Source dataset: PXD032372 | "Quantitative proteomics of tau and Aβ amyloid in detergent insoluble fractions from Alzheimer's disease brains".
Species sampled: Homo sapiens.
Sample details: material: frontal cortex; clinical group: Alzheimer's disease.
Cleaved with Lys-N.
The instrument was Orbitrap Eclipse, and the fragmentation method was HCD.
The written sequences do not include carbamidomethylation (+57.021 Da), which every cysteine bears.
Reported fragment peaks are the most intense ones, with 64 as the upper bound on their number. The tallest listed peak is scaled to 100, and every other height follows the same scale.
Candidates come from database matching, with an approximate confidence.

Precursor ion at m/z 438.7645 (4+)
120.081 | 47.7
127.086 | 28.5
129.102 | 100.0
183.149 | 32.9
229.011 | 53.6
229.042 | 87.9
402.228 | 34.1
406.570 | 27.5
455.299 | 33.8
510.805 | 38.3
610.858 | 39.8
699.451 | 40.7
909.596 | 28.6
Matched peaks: 699.451 [y6] | 909.596 [y8 +PL] | 455.299 [y8^2] | 402.228 [b4] | 129.102 [y1-H2O] | 510.805 [y9-H2O^2] | 610.858 [y11-NH3^2]
Possible identities:
1. KVSSLQAEPLPRLSVK	uncertain